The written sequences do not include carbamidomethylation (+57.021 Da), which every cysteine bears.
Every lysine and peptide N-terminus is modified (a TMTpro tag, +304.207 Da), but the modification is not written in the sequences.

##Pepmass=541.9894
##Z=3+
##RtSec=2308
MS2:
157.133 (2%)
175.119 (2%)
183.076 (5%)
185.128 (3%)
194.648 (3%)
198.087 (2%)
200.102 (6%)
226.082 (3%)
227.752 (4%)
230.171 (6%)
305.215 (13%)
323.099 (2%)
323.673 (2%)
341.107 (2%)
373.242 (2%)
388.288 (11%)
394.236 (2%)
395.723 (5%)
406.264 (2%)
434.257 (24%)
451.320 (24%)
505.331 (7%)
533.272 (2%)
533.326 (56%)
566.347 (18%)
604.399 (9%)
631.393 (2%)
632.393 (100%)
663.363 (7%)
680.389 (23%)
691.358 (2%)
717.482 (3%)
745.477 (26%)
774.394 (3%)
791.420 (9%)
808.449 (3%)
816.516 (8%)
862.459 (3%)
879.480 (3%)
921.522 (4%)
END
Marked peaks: y1 = 451.320, y2 = 566.347, y3 = 680.389, y4 = 808.449, y5 = 879.480, b1 = 434.257, b2 = 533.326, b3 = 632.393, b4 = 745.477, b5 = 816.516, y3-NH3 = 663.363, y4-NH3 = 791.420, y4-H2O^2 = 395.723, y5-NH3 = 862.459, a1 = 406.264, a2 = 505.331, a3 = 604.399, a4 = 717.482, int(IA-CO) = 157.133, int(IA) = 185.128, int(AQ) = 200.102, cleaved tag = 305.215
First choice: EVVIAQNDK, near certain
Mods: only the fixed ones | Precursor error: -1.5 ppm | Bond coverage: 8 of 8 | Protein's organism: Homo sapiens | Measured neutral mass: 1622.946 Da

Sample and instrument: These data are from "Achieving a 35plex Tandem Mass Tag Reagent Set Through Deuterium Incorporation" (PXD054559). Species sampled: Homo sapiens. Recorded for this sample: material: cells. The proteins were cleaved with trypsin. Which fragmentation method? HCD.